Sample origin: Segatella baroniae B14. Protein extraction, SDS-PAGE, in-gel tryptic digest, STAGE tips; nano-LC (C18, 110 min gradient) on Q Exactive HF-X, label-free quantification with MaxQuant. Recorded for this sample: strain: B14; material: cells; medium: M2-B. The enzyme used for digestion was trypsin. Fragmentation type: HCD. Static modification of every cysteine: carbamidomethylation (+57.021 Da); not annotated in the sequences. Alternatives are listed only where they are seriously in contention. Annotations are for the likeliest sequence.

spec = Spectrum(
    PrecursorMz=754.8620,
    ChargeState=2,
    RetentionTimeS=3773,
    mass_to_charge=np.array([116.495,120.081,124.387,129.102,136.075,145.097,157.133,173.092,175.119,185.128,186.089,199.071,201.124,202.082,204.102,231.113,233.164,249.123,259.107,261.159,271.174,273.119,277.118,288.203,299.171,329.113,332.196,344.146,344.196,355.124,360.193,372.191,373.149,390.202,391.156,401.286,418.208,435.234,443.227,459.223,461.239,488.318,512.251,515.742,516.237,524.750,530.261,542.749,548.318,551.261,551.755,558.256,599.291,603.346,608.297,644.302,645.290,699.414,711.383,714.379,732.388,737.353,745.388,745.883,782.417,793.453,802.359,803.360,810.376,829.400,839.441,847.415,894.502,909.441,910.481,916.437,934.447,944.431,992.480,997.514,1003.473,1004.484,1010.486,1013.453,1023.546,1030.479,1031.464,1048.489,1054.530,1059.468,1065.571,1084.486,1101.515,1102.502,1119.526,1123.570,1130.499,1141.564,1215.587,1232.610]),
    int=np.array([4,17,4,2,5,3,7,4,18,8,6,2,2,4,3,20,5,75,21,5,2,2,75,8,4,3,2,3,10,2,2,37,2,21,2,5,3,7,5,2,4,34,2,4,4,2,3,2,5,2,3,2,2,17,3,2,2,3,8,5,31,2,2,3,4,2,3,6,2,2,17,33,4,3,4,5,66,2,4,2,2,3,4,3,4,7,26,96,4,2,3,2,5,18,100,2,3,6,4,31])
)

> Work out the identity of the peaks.
1119.526: y10, 1048.489: y9, 249.123: a2, 277.118: b2, 934.447: y8, 372.191: b3-H2O, 488.318: y4, 847.415: y7, 732.388: y6, 1232.610: y11, 1031.464: y9-NH3, 390.202: b3, 259.107: b2-H2O, 1102.502: y10-NH3, 175.119: y1, 120.081: immonium F, 603.346: y5, 288.203: y2, 185.128: internal LA, 157.133: internal LA-CO, 1030.479: y9-H2O, 186.089: internal AN, 916.437: y8-H2O, 443.227: b4-H2O, 714.379: y6-H2O, 233.164: internal FL-CO, 1101.515: y10-H2O, 261.159: internal FL, 401.286: y3, 516.237: y9-NH3 2+, 299.171: internal LAN, 1215.587: y11-NH3, 202.082: internal NS, 461.239: b4, 515.742: y9-H2O 2+, 608.297: y11-NH3 2+, 551.755: y10-NH3 2+, 551.261: y10-H2O 2+, 524.750: y9 2+, 201.124: internal SL, 273.119: internal ANS, 332.196: internal FLA, 558.256: b5-NH3, 644.302: b6-H2O, 829.400: y7-H2O, 645.290: b6-NH3, 271.174: y2-NH3

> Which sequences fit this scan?
EFLANSDEDSLLR (99%)
Further peaks fit a co-eluting peptide: TAISQDHGVTISGSAGAYLPYR (3+), giving 173.092: b2, 435.234: y3, 548.318: y4, 711.383: y5, 782.417: y6, 810.376: b8, 839.441: y7, 909.441: b9, 910.481: y8, 997.514: y9, 1010.486: b10, 1054.530: y10, 1123.570: b11, 1141.564: y11